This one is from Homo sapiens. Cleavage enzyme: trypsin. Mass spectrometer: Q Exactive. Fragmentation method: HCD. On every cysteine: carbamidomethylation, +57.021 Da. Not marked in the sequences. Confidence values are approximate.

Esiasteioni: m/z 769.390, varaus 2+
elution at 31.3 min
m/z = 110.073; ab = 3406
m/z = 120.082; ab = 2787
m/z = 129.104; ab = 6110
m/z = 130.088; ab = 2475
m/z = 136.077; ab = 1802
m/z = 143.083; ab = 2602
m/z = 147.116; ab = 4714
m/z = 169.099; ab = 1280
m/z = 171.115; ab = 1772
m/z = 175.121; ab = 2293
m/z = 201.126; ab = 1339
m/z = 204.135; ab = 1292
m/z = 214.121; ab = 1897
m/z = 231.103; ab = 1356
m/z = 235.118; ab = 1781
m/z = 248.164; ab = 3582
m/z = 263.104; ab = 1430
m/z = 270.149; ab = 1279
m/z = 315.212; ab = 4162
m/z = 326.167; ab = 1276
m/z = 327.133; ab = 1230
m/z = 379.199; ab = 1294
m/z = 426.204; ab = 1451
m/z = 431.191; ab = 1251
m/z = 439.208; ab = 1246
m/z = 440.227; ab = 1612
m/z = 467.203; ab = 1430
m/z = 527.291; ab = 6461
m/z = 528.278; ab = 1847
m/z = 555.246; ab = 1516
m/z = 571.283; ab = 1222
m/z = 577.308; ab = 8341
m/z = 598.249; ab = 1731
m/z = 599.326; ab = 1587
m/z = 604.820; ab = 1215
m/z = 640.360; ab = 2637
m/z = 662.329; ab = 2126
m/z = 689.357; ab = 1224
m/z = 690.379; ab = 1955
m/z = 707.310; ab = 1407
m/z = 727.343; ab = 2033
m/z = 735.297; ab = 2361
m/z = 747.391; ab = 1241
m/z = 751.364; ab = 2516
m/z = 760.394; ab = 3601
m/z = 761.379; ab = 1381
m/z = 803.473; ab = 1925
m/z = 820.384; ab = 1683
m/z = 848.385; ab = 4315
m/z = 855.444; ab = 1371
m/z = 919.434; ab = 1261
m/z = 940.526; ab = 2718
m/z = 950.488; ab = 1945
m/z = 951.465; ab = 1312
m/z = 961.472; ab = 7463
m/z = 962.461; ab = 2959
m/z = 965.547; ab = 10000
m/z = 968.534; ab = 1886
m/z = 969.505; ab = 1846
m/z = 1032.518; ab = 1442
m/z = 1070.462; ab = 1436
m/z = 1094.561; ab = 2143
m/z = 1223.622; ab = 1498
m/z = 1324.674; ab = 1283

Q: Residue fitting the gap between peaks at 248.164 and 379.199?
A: The match is methionine (M): gap 131.035, residue mass 131.040.

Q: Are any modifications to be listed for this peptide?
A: No, none to report.

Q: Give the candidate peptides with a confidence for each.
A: VDDHMHLIPTMTK, confident, 99%

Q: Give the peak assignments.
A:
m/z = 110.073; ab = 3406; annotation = H immonium
m/z = 120.082; ab = 2787; annotation = ?
m/z = 129.104; ab = 6110; annotation = y(1)-18
m/z = 130.088; ab = 2475; annotation = y(1)-17
m/z = 136.077; ab = 1802; annotation = ?
m/z = 143.083; ab = 2602; annotation = ?
m/z = 147.116; ab = 4714; annotation = y(1)
m/z = 169.099; ab = 1280; annotation = ?
m/z = 171.115; ab = 1772; annotation = ?
m/z = 175.121; ab = 2293; annotation = ?
m/z = 201.126; ab = 1339; annotation = ?
m/z = 204.135; ab = 1292; annotation = ?
m/z = 214.121; ab = 1897; annotation = ?
m/z = 231.103; ab = 1356; annotation = ?
m/z = 235.118; ab = 1781; annotation = ?
m/z = 248.164; ab = 3582; annotation = y(2)
m/z = 263.104; ab = 1430; annotation = ?
m/z = 270.149; ab = 1279; annotation = ?
m/z = 315.212; ab = 4162; annotation = ?
m/z = 326.167; ab = 1276; annotation = ?
m/z = 327.133; ab = 1230; annotation = ?
m/z = 379.199; ab = 1294; annotation = y(3)
m/z = 426.204; ab = 1451; annotation = ?
m/z = 431.191; ab = 1251; annotation = ?
m/z = 439.208; ab = 1246; annotation = ?
m/z = 440.227; ab = 1612; annotation = ?
m/z = 467.203; ab = 1430; annotation = ?
m/z = 527.291; ab = 6461; annotation = y(9)-18^2
m/z = 528.278; ab = 1847; annotation = ?
m/z = 555.246; ab = 1516; annotation = ?
m/z = 571.283; ab = 1222; annotation = b(10)-18^2
m/z = 577.308; ab = 8341; annotation = y(5)
m/z = 598.249; ab = 1731; annotation = ?
m/z = 599.326; ab = 1587; annotation = ?
m/z = 604.820; ab = 1215; annotation = y(10)^2
m/z = 640.360; ab = 2637; annotation = ?
m/z = 662.329; ab = 2126; annotation = y(11)^2
m/z = 689.357; ab = 1224; annotation = ?
m/z = 690.379; ab = 1955; annotation = y(6)
m/z = 707.310; ab = 1407; annotation = ?
m/z = 727.343; ab = 2033; annotation = ?
m/z = 735.297; ab = 2361; annotation = b(6)
m/z = 747.391; ab = 1241; annotation = ?
m/z = 751.364; ab = 2516; annotation = ?
m/z = 760.394; ab = 3601; annotation = precursor-18^2
m/z = 761.379; ab = 1381; annotation = ?
m/z = 803.473; ab = 1925; annotation = y(7)
m/z = 820.384; ab = 1683; annotation = a(7)
m/z = 848.385; ab = 4315; annotation = b(7)
m/z = 855.444; ab = 1371; annotation = ?
m/z = 919.434; ab = 1261; annotation = ?
m/z = 940.526; ab = 2718; annotation = y(8)
m/z = 950.488; ab = 1945; annotation = ?
m/z = 951.465; ab = 1312; annotation = ?
m/z = 961.472; ab = 7463; annotation = b(8)
m/z = 962.461; ab = 2959; annotation = ?
m/z = 965.547; ab = 10000; annotation = ?
m/z = 968.534; ab = 1886; annotation = ?
m/z = 969.505; ab = 1846; annotation = ?
m/z = 1032.518; ab = 1442; annotation = ?
m/z = 1070.462; ab = 1436; annotation = ?
m/z = 1094.561; ab = 2143; annotation = ?
m/z = 1223.622; ab = 1498; annotation = ?
m/z = 1324.674; ab = 1283; annotation = ?

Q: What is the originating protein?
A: Protein FAM136A (FAM136A, Q96C01), residues 115 to 127.

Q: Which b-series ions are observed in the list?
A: b6, b7 and b8.

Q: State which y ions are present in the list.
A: y1, y2, y3, y5, y6, y7, y8, y10 and y11.